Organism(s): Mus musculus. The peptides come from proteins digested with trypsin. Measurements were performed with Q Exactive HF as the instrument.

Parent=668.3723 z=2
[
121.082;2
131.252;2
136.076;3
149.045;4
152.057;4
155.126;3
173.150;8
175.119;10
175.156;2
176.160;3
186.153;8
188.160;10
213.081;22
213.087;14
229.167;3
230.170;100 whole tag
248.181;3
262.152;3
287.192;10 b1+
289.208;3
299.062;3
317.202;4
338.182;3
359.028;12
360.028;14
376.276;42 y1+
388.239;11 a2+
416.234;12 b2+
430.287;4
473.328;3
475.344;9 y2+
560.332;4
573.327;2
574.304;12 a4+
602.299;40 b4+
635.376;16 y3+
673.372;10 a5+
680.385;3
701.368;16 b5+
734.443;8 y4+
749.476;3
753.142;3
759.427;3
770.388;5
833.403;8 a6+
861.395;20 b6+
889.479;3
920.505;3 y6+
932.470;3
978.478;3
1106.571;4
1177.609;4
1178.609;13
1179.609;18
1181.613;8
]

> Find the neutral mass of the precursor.
Mass (neutral) 1334.730 Da, computed as (m/z − 1.00728) × 2.

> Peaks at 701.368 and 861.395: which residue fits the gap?
Peak-to-peak difference 160.027; matches cysteine (C) with carbamidomethylation, residue mass 160.031.

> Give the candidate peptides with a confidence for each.
[+229.1629]-GEGEVC[+57.0215]VK[+229.1629]
Conf.: 99%